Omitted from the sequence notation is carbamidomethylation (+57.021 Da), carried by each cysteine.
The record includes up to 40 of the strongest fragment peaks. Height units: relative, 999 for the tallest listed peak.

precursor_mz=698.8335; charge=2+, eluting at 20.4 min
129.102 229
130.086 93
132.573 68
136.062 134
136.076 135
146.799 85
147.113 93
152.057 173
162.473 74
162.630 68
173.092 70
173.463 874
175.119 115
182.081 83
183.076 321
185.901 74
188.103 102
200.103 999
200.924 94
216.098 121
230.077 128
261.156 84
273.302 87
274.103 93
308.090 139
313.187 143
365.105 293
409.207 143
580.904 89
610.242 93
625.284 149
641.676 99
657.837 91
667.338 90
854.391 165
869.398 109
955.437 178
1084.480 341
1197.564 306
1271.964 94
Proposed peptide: AQIETTQSEFDK
How sure: 99%
Not ruled out: none in contention
Modifications: none
Elemental formula: C59H93N15O24
Theoretical neutral mass: 1395.6518 Da
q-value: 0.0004
Observed mass: 1395.652 Da
Order not fixed by the main ion series: A1-Q2, T6-Q7, S8-E9, F10-D11
Fragment annotation:
129.102 229 y1-H2O
130.086 93 y1-NH3
132.573 68 ?
136.062 134 ?
136.076 135 ?
146.799 85 ?
147.113 93 y1
152.057 173 ?
162.473 74 ?
162.630 68 ?
173.092 70 ?
173.463 874 ?
175.119 115 ?
182.081 83 ?
183.076 321 b2-NH3
185.901 74 ?
188.103 102 internal QS-CO
200.103 999 b2
200.924 94 ?
216.098 121 internal QS
230.077 128 ?
261.156 84 ?
273.302 87 ?
274.103 93 ?
308.090 139 ?
313.187 143 b3
365.105 293 ?
409.207 143 y3
580.904 89 ?
610.242 93 ?
625.284 149 y5
641.676 99 ?
657.837 91 ?
667.338 90 ?
854.391 165 y7
869.398 109 ?
955.437 178 y8
1084.480 341 y9
1197.564 306 y10
1271.964 94 ?

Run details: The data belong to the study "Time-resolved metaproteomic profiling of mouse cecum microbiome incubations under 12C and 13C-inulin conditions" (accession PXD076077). Cleaved with trypsin. Which instrument and fragmentation? Orbitrap Fusion and HCD.